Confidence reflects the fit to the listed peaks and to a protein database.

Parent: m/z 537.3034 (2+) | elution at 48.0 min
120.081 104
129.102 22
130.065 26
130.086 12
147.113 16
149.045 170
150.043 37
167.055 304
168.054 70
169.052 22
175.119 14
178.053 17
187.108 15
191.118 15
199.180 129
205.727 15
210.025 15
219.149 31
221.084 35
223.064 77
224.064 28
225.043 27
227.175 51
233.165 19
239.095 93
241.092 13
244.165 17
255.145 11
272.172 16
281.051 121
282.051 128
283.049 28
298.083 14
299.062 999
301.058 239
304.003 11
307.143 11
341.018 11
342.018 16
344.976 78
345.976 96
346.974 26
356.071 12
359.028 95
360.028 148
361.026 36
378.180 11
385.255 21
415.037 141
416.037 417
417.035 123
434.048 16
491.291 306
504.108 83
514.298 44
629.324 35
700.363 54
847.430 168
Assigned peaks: 175.119 y1, 272.172 y2, 385.255 y3, 514.298 y4, 629.324 y5, 700.363 y6, 847.430 y7, 227.175 b2, 255.145 y2-17, 199.180 a2, 120.081 imm. F
Possible peptides:
- LIFADELPR | fairly confident
Modified residues: none; Molecular formula: C50H80N12O14; Mass error: +0.5 ppm; Share of listed intensity explained: 13%; Species: Homo sapiens; Termini: one end was not made by the enzyme; Residues whose order the peaks leave open: none

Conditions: The sample was prepared from Homo sapiens. Experimental condition: material: oocyte (single cell); time: metaphase II; treatment: in vitro maturation. Cleavage enzyme: trypsin. MS instrument: Q Exactive HF | fragmentation: HCD.